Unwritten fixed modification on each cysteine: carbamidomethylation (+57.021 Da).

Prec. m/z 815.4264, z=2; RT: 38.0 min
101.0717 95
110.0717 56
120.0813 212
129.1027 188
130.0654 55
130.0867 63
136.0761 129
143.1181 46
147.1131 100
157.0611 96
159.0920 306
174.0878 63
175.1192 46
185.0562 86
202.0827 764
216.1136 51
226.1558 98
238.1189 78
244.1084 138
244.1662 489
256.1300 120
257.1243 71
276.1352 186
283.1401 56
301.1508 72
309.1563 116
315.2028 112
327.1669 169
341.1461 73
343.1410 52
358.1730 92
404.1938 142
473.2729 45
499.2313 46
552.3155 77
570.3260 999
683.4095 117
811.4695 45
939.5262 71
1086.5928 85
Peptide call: NAVGWYQQIPGTAPK, 99%
Modifications: none | Calculated monoisotopic mass: 1628.8311 Da | Precursor error: +4.4 ppm | Intensity explained: 60% | Bond coverage: 8 of 14 | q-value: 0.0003 | From protein: Immmunoglobulin lambda light chain variable region (IGL, A0A0A1E406) | Taxon: Equus caballus | Precursor neutral mass: 1628.838 Da
Assigned peaks:
m/z 101.07: Q immonium
m/z 129.10: y1-H2O
m/z 130.09: y1-NH3
m/z 136.08: Y immonium
m/z 147.11: y1
m/z 159.09: W immonium
m/z 216.11: GW-CO internal
m/z 226.16: y2-H2O
m/z 238.12: PGT-H2O internal
m/z 244.11: GW internal
m/z 244.17: y2
m/z 256.13: PGT internal
m/z 257.12: QQ internal
m/z 315.20: y3
m/z 327.17: PGTA internal
m/z 473.27: y5
m/z 552.32: y6-H2O
m/z 570.33: y6
m/z 683.41: y7
m/z 811.47: y8
m/z 939.53: y9

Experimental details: The sample under study is from Equus caballus. Digestion was done with trypsin. Analysis was carried out on Q Exactive.